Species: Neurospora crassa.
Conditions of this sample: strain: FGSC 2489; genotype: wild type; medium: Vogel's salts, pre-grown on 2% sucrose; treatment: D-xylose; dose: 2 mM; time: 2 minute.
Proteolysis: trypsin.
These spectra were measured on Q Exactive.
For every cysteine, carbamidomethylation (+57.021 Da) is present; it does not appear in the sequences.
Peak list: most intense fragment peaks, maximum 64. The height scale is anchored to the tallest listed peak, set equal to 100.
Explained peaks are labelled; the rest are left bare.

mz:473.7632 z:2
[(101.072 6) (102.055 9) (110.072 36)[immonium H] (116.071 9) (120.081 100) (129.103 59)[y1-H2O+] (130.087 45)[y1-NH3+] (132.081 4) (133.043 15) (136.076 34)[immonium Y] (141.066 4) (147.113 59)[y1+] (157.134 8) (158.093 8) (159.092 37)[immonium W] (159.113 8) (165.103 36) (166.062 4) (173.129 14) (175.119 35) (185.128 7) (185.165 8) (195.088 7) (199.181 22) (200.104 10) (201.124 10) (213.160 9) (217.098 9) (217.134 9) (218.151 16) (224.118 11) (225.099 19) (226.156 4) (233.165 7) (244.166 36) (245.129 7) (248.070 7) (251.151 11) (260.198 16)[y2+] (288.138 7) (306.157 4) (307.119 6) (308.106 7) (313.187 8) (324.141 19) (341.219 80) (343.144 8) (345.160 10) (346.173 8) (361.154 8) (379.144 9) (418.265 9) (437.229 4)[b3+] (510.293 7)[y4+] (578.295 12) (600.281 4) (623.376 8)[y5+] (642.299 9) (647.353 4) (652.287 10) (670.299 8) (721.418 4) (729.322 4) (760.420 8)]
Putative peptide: WHLSYIK - 0.95
Precursor mass error: +4.9 ppm | Share of listed intensity explained: 30% | Bond coverage: 4 of 6 | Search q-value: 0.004 | Taxon: Neurospora crassa | Stretches of unproven order: W1-H2, S4-Y5